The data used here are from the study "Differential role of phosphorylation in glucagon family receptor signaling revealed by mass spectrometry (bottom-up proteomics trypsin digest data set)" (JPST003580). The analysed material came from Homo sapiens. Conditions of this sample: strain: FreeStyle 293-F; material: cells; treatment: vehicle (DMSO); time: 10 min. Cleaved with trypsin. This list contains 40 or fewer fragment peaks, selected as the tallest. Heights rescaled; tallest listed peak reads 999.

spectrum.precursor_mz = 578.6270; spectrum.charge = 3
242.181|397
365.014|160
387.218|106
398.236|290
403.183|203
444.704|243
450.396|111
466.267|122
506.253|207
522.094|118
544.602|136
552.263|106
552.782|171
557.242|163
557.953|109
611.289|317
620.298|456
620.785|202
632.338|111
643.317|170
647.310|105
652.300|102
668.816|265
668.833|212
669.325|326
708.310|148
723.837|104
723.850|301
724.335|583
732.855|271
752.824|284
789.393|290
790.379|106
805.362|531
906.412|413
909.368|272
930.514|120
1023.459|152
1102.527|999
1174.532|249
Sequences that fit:
- [Carbamidomethyl]-VLQPHPVTPSDTETR | 0.85
Modifications: carbamidomethylation on the N-terminus
Chemical formula: C74H120N22O26
Calculated mass: 1732.8744 Da
Precursor mass error: -8.8 ppm
Matched intensity: 61%
Backbone bonds with an ion: 9 of 14
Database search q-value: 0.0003
Taxon: Homo sapiens
Explained peaks:
* 506.253 = y4
* 708.310 = y6 +SD
* 805.362 = y7 +P
* 403.183 = y7++
* 906.412 = y8 +T
* 1102.527 = y10 +PV
* 620.298 = y11++ +H
* 668.816 = y12++ +P
* 732.855 = y13++ +Q
* 789.393 = y14++ +L
* 398.236 = b3 +[Carbamidomethyl]-VLQ
* 444.704 = y8-H2O++
* 611.289 = y11-H2O++
* 723.850 = y13-H2O++
* 724.335 = y13-NH3++
* 242.181 = a2